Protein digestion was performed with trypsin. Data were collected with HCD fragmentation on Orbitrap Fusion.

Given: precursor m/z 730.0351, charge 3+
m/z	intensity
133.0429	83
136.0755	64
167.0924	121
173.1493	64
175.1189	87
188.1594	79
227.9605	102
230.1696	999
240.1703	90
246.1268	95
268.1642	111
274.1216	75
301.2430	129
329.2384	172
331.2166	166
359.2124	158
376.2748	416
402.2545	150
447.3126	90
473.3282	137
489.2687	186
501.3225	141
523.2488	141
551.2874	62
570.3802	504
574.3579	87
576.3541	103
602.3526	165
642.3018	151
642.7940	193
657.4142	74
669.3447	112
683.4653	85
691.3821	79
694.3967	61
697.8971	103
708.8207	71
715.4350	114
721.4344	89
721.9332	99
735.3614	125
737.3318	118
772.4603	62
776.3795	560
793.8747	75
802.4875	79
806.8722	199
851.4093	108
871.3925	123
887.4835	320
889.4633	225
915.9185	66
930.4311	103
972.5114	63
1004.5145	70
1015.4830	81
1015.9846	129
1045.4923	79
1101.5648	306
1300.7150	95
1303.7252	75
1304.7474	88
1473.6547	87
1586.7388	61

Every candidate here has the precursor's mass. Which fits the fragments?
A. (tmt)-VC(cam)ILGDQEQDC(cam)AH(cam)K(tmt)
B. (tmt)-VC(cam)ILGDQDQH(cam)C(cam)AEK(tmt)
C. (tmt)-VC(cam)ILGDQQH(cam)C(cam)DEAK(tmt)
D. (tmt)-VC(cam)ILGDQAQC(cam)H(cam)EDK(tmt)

Selected: C, (tmt)-VC(cam)ILGDQQH(cam)C(cam)DEAK(tmt). Counting the matched b and y ions gives 13 for A, 15 for B, 22 for C and 13 for D.

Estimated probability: 0.90
Fragment matches: 230.1696 cleaved tag, 376.2748 y1+, 887.4835 b6+, 806.8722 b11++, 642.7940 y8-NH3++, 489.2687 b2+, 329.2384 b1+, 602.3526 b3+, 642.3018 y8-H2O++, 523.2488 y6++, 301.2430 a1+, 871.3925 b12++, 737.3318 y10++, 715.4350 b4+, 669.3447 b9++, 851.4093 y5+, 576.3541 y3+, 930.4311 y13++, 447.3126 y2+, 574.3579 a3+, 1473.6547 y10+, 133.0429 imm C(cam), 691.3821 y4+, 1045.4923 y6+, 793.8747 y11++, 708.8207 y9++, 772.4603 b5+, 1586.7388 y11+